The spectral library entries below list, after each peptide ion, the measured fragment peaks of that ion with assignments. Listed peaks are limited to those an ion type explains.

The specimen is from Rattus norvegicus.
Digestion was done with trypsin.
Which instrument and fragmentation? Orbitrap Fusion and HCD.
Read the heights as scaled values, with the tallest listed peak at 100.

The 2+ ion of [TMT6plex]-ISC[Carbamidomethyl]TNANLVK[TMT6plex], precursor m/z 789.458
- [1235.6616, 4] (y9)
- [1218.6332, 1] (y9-NH3)
- [1202.6403, 4] (b9)
- [1185.6135, 2] (b9-NH3)
- [1148.6306, 1] (y8)
- [1103.5719, 9] (b8)
- [1086.5422, 1] (b8-NH3)
- [1075.5775, 6] (a8)
- [990.4874, 25] (b7)
- [988.6004, 1] (y7)
- [973.4609, 3] (b7-NH3)
- [962.4937, 5] (a7)
- [887.5522, 3] (y6)
- [876.4454, 11] (b6)
- [870.5269, 1] (y6-NH3)
- [848.4508, 5] (a6)
- [805.4076, 16] (b5)
- [787.3981, 1] (b5-H2O)
- [780.9442, 2] (p-NH3(2+))
- [777.4137, 6] (a5)
- [773.5088, 5] (y5)
- [702.4714, 7] (y4)
- [691.3654, 7] (b4)
- [685.4463, 2] (y4-NH3)
- [673.3535, 2] (b4-H2O)
- [663.3702, 6] (a4)
- [590.3174, 10] (b3)
- [588.4283, 7] (y3)
- [572.3052, 1] (b3-H2O)
- [562.3221, 8] (a3)
- [475.3443, 13] (y2)
- [463.1607, 1] (int(SC[Carbamidomethyl]TN))
- [430.2864, 11] (b2)
- [413.2142, 2] (int(NANL))
- [412.2744, 1] (b2-H2O)
- [402.2925, 2] (a2)
- [401.1780, 1] (int(TNAN))
- [376.2761, 35] (y1)
- [359.2491, 1] (y1-NH3)
- [343.2542, 21] (b1)
- [327.2034, 1] (int(NLV))
- [315.2592, 22] (a1)
- [299.1709, 1] (int(ANL))
- [248.0696, 3] (int(SC[Carbamidomethyl]))
- [230.1699, 100] (tag ion)
- [228.1336, 1] (int(NL))
- [216.0976, 2] (int(TN))
- [200.1390, 1] (int(NL-CO))
- [186.0869, 3] (int(NA))
Confidence in the match: very high